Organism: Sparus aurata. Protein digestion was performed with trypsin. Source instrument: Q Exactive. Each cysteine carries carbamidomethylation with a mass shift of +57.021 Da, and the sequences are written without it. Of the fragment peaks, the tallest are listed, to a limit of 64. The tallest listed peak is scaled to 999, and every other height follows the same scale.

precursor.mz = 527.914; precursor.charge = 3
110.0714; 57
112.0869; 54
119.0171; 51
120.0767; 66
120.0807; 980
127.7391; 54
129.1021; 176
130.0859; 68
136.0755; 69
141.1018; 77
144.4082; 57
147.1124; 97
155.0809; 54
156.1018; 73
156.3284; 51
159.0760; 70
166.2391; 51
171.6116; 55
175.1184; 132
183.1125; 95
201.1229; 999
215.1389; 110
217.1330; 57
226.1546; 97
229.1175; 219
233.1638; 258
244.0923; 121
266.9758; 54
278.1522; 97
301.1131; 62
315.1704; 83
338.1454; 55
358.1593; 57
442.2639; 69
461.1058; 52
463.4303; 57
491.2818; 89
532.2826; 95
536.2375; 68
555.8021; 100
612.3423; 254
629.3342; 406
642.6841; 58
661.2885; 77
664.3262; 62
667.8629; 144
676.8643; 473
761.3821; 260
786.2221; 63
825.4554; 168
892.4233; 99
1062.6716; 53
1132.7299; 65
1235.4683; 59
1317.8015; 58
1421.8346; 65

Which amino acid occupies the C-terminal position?
Lysine (K)

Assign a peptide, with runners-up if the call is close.
FLDAGGEMPKEEMK
Estimated probability: 99%
Could also be: -

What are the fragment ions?
  147.11 y1
  278.15 y2
  536.24 y4
  664.33 y5
  761.38 y6
  892.42 y7
  661.29 y12^2
  129.10 y1-H2O
  130.09 y1-NH3
  233.16 a2
  244.09 int(DAG)
  301.11 int(DAGG)
  120.08 imm F
Further peaks fit a co-eluting peptide: DLEIERPVPGSNVR, charge 3, m/z 527.62; its peaks: y1 175.12, b2 229.12, b3 358.16, y5 532.28, y6 629.33, y8 825.46